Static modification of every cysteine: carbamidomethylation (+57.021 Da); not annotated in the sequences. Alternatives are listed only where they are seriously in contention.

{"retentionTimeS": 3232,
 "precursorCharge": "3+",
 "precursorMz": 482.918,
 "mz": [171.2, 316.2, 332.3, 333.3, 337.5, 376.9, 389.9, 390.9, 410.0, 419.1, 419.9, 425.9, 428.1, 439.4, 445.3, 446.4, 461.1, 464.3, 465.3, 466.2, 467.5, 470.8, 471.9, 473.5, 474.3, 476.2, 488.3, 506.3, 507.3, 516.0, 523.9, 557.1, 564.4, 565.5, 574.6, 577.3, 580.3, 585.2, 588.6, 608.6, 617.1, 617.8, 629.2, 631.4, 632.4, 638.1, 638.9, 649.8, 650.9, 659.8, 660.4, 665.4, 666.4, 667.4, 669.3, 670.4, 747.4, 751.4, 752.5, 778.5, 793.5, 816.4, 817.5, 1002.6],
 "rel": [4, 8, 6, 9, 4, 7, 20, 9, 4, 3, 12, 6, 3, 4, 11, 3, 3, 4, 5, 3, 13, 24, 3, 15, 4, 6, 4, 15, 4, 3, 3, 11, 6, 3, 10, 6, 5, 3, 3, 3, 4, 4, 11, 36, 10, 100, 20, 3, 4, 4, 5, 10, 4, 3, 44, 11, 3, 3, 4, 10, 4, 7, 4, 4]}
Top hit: RDFSYFGELGKK
Assignment confidence: 99%
Alternatives: none
Modified residues: none
Calculated mass: 1445.7303 Da
Bonds covered: 8 of 11
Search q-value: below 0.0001
From protein: Redox-sensing transcriptional repressor Rex (rex, A6QIP3)
Species: Staphylococcus aureus
Precursor neutral mass: 1445.732 Da
Residues the ladder does not order: R1-D2, F3-S4, G10-K11
Peak identities: 316.2 is y6^2; 332.3 is y3; 389.9 is y7^2; 445.3 is y4; 446.4 is y4 M+1; 488.3 is b4-H2O; 506.3 is b4; 507.3 is b4 M+1; 574.6 is y5; 588.6 is y10^2; 631.4 is y6; 632.4 is y6 M+1; 650.9 is b11^2; 669.3 is b5; 670.4 is b5 M+1; 778.5 is y7; 816.4 is b6; 817.5 is b6 M+1; 1002.6 is b8

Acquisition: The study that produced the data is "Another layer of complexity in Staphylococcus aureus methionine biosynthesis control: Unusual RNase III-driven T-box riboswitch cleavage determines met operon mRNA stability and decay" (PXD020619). Source organism: Staphylococcus aureus subsp. aureus str. Newman. Sample conditions: strain: Newman; material: cells; medium: chemically defined medium without methionine; treatment: methionine addition after methionine deprivation; dose: 10 mM methionine; time: 240 min after methionine addition; method: Orbitrap Elite, label-free. The proteins were cleaved with trypsin. Fragmented by CID. The fragment scans are low resolution (about ±0.5 m/z).